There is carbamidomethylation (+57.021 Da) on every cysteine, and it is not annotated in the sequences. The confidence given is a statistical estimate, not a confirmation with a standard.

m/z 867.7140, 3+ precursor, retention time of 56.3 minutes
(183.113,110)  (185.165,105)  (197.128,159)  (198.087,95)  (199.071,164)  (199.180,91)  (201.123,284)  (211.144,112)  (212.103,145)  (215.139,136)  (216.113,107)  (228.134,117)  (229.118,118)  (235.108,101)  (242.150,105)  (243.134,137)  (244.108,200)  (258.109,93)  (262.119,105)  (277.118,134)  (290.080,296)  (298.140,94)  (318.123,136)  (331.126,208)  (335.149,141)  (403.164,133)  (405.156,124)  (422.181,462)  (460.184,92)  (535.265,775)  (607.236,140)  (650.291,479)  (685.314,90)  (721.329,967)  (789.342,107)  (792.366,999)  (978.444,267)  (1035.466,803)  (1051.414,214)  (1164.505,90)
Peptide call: TGGDFESLEDICELGWAADISCR
P(correct): 0.99
Mods: only the fixed ones | Calculated mass: 2600.1159 Da | Mass error: +1.6 ppm | Cleavages seen: 12 of 22 | Neutral mass: 2600.120 Da | Residues whose order the peaks leave open: T1-D4, F5-E6, S7-D10, C12-L14, C22-R23
Ions assigned:
335.15 y2 +CR
422.18 y3 +S
535.27 y4 +I
650.29 y5 +D
721.33 y6 +A
792.37 y7 +A
978.44 y8 +W
1035.47 y9 +G
331.13 b4
607.24 b6 +FE
1051.41 b10
1164.51 b11 +I
318.12 y2-NH3
405.16 y3-NH3
198.09 b3-H2O
460.18 b5-H2O
789.34 b8-H2O
183.11 internal SL-H2O
201.12 internal SL
215.14 internal LE-CO
216.11 internal GW-CO
229.12 internal DI
243.13 internal LE
244.11 internal GW
258.11 internal AAD
277.12 internal FE
290.08 internal CE
403.16 internal ICE

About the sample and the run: enzyme=trypsin. Instrument used: Q Exactive. Fragmentation used: HCD.